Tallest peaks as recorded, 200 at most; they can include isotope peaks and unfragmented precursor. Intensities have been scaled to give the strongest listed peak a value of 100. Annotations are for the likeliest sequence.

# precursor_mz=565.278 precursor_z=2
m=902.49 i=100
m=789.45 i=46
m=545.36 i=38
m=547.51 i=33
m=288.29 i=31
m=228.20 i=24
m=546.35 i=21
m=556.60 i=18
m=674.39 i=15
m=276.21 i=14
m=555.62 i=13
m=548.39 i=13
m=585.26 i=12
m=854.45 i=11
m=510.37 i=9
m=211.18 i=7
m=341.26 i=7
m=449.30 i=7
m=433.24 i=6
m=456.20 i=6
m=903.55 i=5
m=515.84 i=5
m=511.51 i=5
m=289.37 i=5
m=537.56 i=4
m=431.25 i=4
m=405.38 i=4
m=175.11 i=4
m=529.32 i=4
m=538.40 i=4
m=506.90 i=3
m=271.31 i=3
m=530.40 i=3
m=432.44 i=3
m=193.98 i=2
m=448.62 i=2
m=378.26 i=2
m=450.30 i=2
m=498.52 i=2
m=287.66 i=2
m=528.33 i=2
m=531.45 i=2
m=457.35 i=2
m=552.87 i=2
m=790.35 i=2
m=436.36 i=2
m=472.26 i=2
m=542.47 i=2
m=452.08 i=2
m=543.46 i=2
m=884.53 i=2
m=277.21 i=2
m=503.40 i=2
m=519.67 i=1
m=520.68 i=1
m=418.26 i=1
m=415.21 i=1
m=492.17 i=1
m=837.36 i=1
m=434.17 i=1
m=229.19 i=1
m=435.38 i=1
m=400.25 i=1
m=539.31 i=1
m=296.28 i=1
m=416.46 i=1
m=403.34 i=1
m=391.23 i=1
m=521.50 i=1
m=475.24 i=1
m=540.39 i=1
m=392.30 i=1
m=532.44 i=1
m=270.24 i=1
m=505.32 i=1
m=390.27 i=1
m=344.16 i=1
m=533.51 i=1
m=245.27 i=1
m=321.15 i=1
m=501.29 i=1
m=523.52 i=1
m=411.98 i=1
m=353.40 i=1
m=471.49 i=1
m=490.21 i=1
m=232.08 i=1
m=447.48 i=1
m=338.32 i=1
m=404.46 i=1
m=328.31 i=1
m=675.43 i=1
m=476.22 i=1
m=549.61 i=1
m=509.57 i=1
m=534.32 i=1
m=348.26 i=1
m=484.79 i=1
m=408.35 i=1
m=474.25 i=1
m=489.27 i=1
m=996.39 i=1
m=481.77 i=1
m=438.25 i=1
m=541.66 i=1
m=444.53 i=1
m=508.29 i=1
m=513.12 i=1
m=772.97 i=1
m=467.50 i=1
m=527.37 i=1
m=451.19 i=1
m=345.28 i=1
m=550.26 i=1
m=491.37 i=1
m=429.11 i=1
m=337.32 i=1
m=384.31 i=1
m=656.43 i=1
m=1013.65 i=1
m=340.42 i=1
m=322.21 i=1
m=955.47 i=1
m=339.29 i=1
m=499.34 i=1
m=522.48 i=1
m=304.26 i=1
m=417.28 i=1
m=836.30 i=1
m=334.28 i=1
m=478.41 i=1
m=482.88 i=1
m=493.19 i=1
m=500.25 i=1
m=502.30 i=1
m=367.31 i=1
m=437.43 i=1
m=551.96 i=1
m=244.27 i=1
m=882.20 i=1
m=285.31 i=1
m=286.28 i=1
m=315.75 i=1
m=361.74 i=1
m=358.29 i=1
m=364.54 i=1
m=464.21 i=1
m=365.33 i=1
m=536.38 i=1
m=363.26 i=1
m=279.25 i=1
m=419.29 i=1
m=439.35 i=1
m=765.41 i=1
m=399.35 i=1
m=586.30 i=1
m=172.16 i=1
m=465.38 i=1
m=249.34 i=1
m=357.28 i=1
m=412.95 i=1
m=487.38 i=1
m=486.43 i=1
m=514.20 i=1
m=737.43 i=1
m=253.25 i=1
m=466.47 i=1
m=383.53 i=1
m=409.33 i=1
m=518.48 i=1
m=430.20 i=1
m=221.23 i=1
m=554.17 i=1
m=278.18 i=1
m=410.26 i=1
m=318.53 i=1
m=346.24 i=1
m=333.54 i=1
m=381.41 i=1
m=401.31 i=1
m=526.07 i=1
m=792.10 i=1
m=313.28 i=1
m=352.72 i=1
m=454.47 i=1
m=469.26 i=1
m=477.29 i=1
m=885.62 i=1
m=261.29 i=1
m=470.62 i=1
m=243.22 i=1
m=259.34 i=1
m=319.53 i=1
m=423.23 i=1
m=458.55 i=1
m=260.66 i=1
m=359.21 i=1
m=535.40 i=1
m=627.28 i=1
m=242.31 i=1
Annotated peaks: {"175.11": "y1+ +R", "276.21": "y2+ +T", "545.36": "y5+ +PGD", "674.39": "y6+ +E", "789.45": "y7+ +D", "902.49": "y8+ +I", "515.84": "y9++ +Q", "228.20": "b2+ +VQ", "341.26": "b3+ +I", "456.20": "b4+ +D", "585.26": "b5+ +E", "854.45": "b8+ +PGD", "431.25": "y4-NH3+", "506.90": "y9-H2O++", "211.18": "b2-NH3+", "556.60": "precursor-H2O++", "457.35": "b4+ iso1", "586.30": "b5+ iso1", "675.43": "y6+ iso1", "790.35": "y7+ iso1", "903.55": "y8+ iso1"}
Suggested sequence: VQIDEPGDTR
How sure: confident
Modifications: none
Molecular formula: C46H76N14O19
Theoretical neutral mass: 1128.5411 Da
Explained intensity: 51%
Cleavages seen: 7 of 9
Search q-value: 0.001
Protein's organism: Bacteroides thetaiotaomicron
Neutral mass: 1128.541 Da
Order not fixed by the main ion series: P6-D8

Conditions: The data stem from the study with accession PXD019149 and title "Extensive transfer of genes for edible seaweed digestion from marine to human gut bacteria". Origin (species): Bacteroides thetaiotaomicron. Conditions of this sample: strain: 3731. Proteolysis: trypsin. Spectra from LTQ Orbitrap Classic. Fragment m/z values are accurate only to about 0.5.